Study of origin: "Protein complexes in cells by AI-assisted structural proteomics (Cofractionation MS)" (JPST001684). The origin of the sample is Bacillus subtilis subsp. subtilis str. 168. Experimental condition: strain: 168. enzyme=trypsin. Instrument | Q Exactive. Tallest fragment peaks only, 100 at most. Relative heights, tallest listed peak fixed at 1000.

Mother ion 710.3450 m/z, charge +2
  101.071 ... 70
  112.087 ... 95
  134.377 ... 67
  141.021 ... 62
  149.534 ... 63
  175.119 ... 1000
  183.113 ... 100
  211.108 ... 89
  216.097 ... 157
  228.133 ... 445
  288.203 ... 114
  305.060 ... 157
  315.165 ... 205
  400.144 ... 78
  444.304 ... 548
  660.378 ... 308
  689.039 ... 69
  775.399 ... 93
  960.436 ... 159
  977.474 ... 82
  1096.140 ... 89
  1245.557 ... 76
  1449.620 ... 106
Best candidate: LNSQSDDTDIRR (0.99)
PTMs: none
Molecular formula: C55H94N20O24
Explained intensity: 79%
From protein: ATP synthase epsilon chain (atpC, P37812)
Protein positions: 104-115
Neutral mass: 1418.675 Da
Residues whose order the peaks leave open: L1-N2, S5-D6, T8-D9, I10-R11
Peaks accounted for:
* 101.071 = imm Q
* 112.087 = imm R-NH3
* 175.119 = y1
* 211.108 = b2-NH3
* 216.097 = int(SQ)
* 228.133 = b2
* 315.165 = b3
* 444.304 = y3
* 660.378 = y5
* 775.399 = y6
* 960.436 = y8-NH3
* 977.474 = y8
* 1245.557 = b11